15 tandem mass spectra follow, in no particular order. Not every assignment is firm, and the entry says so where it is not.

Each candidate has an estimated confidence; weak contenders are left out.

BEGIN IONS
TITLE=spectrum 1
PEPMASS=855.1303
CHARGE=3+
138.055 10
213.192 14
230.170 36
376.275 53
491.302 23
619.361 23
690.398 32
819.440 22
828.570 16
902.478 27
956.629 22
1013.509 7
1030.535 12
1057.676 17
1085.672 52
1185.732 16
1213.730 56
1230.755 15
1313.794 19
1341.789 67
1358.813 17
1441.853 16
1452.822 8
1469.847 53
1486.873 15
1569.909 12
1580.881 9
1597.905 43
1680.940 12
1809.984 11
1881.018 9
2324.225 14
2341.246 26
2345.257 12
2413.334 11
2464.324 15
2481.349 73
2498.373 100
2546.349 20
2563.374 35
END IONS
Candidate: (tmt)-QK(tmt)LQEQQQQM(ox)EAQDK(tmt), 99%
Peak annotations:
m/z 230.17: tag ion
m/z 376.28: y1
m/z 491.30: y2
m/z 619.36: y3
m/z 690.40: y4
m/z 819.44: y5
m/z 828.57: b3
m/z 902.48: y6-CH4SO
m/z 956.63: b4
m/z 1030.54: y7-CH4SO
m/z 1057.68: a5
m/z 1085.67: b5
m/z 1185.73: a6
m/z 1213.73: b6
m/z 1313.79: a7
m/z 1341.79: b7
m/z 1441.85: a8
m/z 1452.82: b8-NH3
m/z 1469.85: b8
m/z 1569.91: a9
m/z 1580.88: b9-NH3
m/z 1597.91: b9
m/z 1680.94: b10-CH4SO
m/z 1809.98: b11-CH4SO
m/z 1881.02: b12-CH4SO
m/z 2563.37: p

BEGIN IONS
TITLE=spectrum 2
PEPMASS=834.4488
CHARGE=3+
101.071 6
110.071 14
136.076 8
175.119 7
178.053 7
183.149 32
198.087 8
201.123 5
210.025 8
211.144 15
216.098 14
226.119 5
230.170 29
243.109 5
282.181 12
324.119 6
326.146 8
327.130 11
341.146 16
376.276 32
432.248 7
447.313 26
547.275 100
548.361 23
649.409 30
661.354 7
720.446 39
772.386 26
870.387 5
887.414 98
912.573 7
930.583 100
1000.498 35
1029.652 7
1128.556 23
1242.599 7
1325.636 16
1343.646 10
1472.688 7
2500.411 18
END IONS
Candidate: (tmt)-AMDPQDLQNTEVPIATTAK(tmt), 99%
Peak annotations:
m/z 101.07: imm. Q
m/z 183.15: int(PI-CO)
m/z 198.09: int(NT-H2O)
m/z 211.14: int(PI)
m/z 216.10: int(NT)
m/z 226.12: int(PQ)
m/z 230.17: tag ion
m/z 243.11: int(QN)
m/z 282.18: int(PIA)
m/z 341.15: int(DPQ)
m/z 376.28: y1
m/z 432.25: b2
m/z 447.31: y2
m/z 547.28: b3
m/z 548.36: y3
m/z 649.41: y4
m/z 720.45: y5
m/z 772.39: b5
m/z 870.39: b6-NH3
m/z 887.41: b6
m/z 912.57: y7-H2O
m/z 930.58: y7
m/z 1000.50: b7
m/z 1029.65: y8
m/z 1128.56: b8
m/z 1242.60: b9
m/z 1325.64: b10-H2O
m/z 1343.65: b10
m/z 1472.69: b11

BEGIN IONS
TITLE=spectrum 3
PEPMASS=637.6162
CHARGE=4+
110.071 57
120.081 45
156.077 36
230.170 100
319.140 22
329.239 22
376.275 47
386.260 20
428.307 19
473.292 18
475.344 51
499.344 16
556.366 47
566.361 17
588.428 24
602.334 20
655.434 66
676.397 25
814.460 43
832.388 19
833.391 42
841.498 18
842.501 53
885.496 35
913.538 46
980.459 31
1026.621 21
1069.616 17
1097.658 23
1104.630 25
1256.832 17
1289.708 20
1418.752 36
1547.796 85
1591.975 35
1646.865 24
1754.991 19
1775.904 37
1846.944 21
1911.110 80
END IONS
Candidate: (tmt)-ESSK(tmt)VDANEEVEALIVK(tmt), 99%
Peak annotations:
m/z 230.17: tag ion
m/z 376.28: y1
m/z 475.34: y2
m/z 588.43: y3
m/z 1104.63: b6
m/z 1289.71: b8
m/z 1418.75: b9
m/z 1547.80: b10
m/z 1646.87: b11
m/z 1775.90: b12
m/z 1846.94: b13

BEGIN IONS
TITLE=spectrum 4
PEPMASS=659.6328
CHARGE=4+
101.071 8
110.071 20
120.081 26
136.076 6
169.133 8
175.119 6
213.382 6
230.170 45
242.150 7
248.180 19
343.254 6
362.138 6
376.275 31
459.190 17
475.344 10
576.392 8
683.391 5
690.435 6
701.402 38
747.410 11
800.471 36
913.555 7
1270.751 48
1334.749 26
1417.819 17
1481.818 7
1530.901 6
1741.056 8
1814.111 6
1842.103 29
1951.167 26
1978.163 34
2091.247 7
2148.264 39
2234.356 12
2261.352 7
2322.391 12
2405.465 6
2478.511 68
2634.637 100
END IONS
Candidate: (tmt)-ALGTEVIQLFPEK(tmt)GNM(ox)GK(tmt), 90%
Peak annotations:
m/z 101.07: imm. Q
m/z 120.08: imm. F
m/z 230.17: tag ion
m/z 376.28: y1
m/z 683.39: b5-H2O
m/z 701.40: b5
m/z 800.47: b6
m/z 913.56: b7
m/z 1270.75: y8-CH4SO
m/z 1334.75: y8
m/z 1417.82: y9-CH4SO
m/z 1481.82: y9
m/z 1530.90: y10-CH4SO

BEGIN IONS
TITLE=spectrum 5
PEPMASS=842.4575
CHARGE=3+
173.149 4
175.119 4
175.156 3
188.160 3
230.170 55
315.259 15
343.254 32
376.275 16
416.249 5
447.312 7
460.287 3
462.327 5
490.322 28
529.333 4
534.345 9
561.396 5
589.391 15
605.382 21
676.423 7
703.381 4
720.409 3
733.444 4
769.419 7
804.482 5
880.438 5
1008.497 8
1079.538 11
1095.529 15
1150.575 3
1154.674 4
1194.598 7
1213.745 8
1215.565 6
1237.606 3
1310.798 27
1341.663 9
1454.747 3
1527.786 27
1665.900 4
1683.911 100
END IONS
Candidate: (tmt)-WLHSMTDDPPTTK(tmt)PLTAR, 90%
Peak annotations:
m/z 175.12: y1
m/z 230.17: tag ion
m/z 416.25: b1
m/z 460.29: y4
m/z 529.33: b2
m/z 1213.75: y9
m/z 1215.57: b8
m/z 1310.80: y10

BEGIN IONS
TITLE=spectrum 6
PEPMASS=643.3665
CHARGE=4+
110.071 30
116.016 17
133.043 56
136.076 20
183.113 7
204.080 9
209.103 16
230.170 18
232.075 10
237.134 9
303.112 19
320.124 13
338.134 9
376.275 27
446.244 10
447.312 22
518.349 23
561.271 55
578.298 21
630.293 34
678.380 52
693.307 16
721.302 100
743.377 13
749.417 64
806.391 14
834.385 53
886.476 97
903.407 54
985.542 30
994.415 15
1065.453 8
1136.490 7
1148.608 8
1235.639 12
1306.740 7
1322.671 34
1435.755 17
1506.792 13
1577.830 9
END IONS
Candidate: (tmt)-LYQEK(tmt)DALQEIYNQK(tmt), 60%
Peak annotations:
m/z 136.08: imm. Y
m/z 230.17: tag ion
m/z 376.28: y1
m/z 1306.74: b7

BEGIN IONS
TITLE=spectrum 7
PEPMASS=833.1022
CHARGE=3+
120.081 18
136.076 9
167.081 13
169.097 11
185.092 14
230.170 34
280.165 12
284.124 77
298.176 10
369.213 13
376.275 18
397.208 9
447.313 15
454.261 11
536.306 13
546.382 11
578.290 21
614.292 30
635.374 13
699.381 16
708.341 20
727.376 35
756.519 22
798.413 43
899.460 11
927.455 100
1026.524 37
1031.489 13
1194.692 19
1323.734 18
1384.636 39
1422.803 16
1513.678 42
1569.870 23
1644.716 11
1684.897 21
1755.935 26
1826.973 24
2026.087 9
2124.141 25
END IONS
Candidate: (tmt)-FSDEPPEVYGDFEPLVAK(tmt), 90%
Peak annotations:
m/z 120.08: imm. F
m/z 136.08: imm. Y
m/z 230.17: tag ion
m/z 376.28: y1
m/z 447.31: y2
m/z 546.38: y3
m/z 708.34: b4
m/z 756.52: y5
m/z 1031.49: b7

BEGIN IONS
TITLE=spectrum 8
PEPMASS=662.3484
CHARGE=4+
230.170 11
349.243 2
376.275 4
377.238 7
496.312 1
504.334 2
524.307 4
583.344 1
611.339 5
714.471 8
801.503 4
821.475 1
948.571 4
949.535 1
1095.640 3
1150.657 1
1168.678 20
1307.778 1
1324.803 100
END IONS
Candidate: (tmt)-TFLPEMSEK(tmt)C(cam)EVLQYSAR, 60%
Peak annotations:
m/z 230.17: tag ion

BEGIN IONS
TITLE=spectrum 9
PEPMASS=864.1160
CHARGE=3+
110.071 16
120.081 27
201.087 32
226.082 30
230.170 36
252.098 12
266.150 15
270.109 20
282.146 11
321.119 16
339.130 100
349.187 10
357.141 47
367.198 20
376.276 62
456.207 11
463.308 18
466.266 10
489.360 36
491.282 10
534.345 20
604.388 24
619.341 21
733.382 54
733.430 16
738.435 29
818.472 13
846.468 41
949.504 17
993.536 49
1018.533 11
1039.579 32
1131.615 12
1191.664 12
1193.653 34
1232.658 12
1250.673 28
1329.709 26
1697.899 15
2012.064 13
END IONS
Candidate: (ac)-ASSSVPPATVSAATAGPGPGFGFASK(tmt), 90%
Peak annotations:
m/z 120.08: imm. F
m/z 201.09: b2
m/z 230.17: tag ion
m/z 266.15: int(PPA)
m/z 270.11: b3-H2O
m/z 357.14: b4-H2O
m/z 367.20: int(PPAT)
m/z 376.28: y1
m/z 456.21: b5-H2O
m/z 463.31: y2
m/z 466.27: int(PPATV)
m/z 534.35: y3
m/z 738.44: y5
m/z 1039.58: y8
m/z 1193.65: y10
m/z 1232.66: y11-H2O
m/z 1250.67: y11

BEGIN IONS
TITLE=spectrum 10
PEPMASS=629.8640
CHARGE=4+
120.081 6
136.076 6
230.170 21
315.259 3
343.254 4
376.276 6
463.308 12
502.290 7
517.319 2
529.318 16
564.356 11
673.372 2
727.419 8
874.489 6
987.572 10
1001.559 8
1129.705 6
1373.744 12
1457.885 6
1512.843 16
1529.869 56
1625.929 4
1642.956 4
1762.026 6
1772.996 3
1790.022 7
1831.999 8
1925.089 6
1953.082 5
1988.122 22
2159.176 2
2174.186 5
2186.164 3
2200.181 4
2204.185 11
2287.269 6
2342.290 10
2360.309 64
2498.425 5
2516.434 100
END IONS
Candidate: (tmt)-IADGSVK(tmt)REDIFYTSK(tmt), 99%
Peak annotations:
m/z 120.08: imm. F
m/z 136.08: imm. Y
m/z 230.17: tag ion
m/z 315.26: a1
m/z 343.25: b1
m/z 376.28: y1
m/z 463.31: y2
m/z 529.32: b3
m/z 564.36: y3
m/z 673.37: b5
m/z 727.42: y4
m/z 874.49: y5
m/z 987.57: y6
m/z 1129.71: b7
m/z 1512.84: b10-NH3
m/z 1529.87: b10
m/z 1625.93: b11-NH3
m/z 1642.96: b11
m/z 1762.03: a12
m/z 1773.00: b12-NH3
m/z 1790.02: b12
m/z 1925.09: a13
m/z 1953.08: b13
m/z 1988.12: y13
m/z 2174.19: y15
m/z 2516.43: p

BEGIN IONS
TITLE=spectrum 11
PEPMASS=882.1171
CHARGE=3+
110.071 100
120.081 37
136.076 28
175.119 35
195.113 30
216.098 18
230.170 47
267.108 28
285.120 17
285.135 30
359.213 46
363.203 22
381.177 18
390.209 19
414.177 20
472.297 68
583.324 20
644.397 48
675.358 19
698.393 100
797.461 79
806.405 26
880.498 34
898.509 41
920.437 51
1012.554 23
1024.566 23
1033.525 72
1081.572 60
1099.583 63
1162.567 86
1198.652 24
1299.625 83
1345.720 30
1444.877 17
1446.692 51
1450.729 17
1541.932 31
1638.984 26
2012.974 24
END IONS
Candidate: (tmt)-ELPEVTNSVFHEINMWVSQR, 99%
Peak annotations:
m/z 110.07: imm. H
m/z 120.08: imm. F
m/z 175.12: y1
m/z 216.10: int(TN)
m/z 230.17: tag ion
m/z 267.11: int(HE)
m/z 285.14: int(FH)
m/z 359.21: b1
m/z 390.21: y3
m/z 414.18: int(FHE)
m/z 472.30: b2
m/z 675.36: y5
m/z 698.39: b4
m/z 797.46: b5
m/z 806.41: y6
m/z 880.50: b6-H2O
m/z 898.51: b6
m/z 920.44: y7
m/z 1012.55: b7
m/z 1033.53: y8
m/z 1081.57: b8-H2O
m/z 1099.58: b8
m/z 1162.57: y9
m/z 1198.65: b9
m/z 1299.63: y10
m/z 1345.72: b10
m/z 1446.69: y11

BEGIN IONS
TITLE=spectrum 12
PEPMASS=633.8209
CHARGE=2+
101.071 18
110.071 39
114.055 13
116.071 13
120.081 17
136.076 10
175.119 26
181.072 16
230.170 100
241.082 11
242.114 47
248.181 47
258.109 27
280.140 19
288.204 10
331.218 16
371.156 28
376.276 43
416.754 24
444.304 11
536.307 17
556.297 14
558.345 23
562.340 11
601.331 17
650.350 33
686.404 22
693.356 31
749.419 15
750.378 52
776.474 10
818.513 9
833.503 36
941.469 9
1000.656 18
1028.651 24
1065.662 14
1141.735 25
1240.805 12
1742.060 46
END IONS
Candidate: (ac)-AQEFVNC(cam)K(tmt), 99%
Peak annotations:
m/z 101.07: imm. Q
m/z 114.06: b1
m/z 120.08: imm. F
m/z 230.17: tag ion
m/z 242.11: b2
m/z 371.16: b3
m/z 376.28: y1
m/z 536.31: y2
m/z 650.35: y3
m/z 749.42: y4

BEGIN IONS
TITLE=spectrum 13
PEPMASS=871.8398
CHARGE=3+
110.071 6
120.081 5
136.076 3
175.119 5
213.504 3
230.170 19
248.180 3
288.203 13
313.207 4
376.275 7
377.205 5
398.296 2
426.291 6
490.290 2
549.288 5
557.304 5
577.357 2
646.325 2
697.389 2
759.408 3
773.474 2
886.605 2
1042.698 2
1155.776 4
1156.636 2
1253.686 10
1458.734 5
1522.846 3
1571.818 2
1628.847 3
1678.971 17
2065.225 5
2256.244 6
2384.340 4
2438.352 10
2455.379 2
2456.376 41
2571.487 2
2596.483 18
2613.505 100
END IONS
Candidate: (tmt)-GFDEYMK(tmt)ELGVGIALRK(tmt), 90%
Peak annotations:
m/z 120.08: imm. F
m/z 136.08: imm. Y
m/z 230.17: tag ion
m/z 376.28: y1
m/z 549.29: b3
m/z 886.61: y6
m/z 1042.70: y8
m/z 1155.78: y9
m/z 1458.73: b8
m/z 1571.82: b9
m/z 1628.85: b10
m/z 2065.23: y14
m/z 2613.51: p

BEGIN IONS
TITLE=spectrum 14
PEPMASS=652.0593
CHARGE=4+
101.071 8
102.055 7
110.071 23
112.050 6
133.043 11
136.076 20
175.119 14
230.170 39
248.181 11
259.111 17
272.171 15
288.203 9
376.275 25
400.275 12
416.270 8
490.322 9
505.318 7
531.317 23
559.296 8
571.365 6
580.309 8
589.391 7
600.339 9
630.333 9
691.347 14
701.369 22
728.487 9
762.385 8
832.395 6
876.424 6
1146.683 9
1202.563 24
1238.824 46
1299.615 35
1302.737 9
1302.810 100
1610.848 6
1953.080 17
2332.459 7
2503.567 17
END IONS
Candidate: (tmt)-GLMC(cam)ANSQQSPPLC(cam)HDYELR, 99%
Peak annotations:
m/z 101.07: imm. Q
m/z 102.06: imm. E
m/z 110.07: imm. H
m/z 133.04: imm. C(cam)
m/z 136.08: imm. Y
m/z 175.12: y1
m/z 230.17: tag ion
m/z 288.20: y2
m/z 400.28: b2
m/z 531.32: b3
m/z 580.31: y4
m/z 691.35: b4
m/z 762.39: b5
m/z 832.40: y6
m/z 876.42: b6
m/z 1202.56: y9
m/z 1299.62: y10

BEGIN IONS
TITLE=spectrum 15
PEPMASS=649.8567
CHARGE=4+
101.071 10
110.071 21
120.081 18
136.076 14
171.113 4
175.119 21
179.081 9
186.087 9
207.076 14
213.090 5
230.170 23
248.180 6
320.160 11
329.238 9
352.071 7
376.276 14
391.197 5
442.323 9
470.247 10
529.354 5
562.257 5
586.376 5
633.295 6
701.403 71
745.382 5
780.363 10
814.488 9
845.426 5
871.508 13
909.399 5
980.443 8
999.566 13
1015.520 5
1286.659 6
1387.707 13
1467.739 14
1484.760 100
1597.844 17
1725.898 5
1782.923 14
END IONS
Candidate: (tmt)-VLSGDLGQLPTGIRDFVEHSAR, 99%
Peak annotations:
m/z 101.07: imm. Q
m/z 110.07: imm. H
m/z 120.08: imm. F
m/z 171.11: int(LG)
m/z 175.12: y1
m/z 186.09: int(GQ)
m/z 230.17: tag ion
m/z 329.24: b1
m/z 442.32: b2
m/z 470.25: y4
m/z 529.35: b3
m/z 586.38: b4
m/z 701.40: b5
m/z 814.49: b6
m/z 845.43: y7
m/z 871.51: b7
m/z 999.57: b8
m/z 1286.66: y11
m/z 1387.71: y12
m/z 1467.74: y13-NH3
m/z 1484.76: y13
m/z 1597.84: y14
m/z 1725.90: y15
m/z 1782.92: y16

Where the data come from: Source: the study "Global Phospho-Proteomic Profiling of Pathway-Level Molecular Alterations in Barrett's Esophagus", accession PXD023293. Species sampled: Homo sapiens. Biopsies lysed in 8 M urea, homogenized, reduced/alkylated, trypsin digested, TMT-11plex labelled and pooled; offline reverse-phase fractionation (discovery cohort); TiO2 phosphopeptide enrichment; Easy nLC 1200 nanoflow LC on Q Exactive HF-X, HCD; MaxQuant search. Protein cleavage by trypsin. Instrument | Q Exactive HF-X. The software merged each recognised isotope cluster into one peak at charge 1.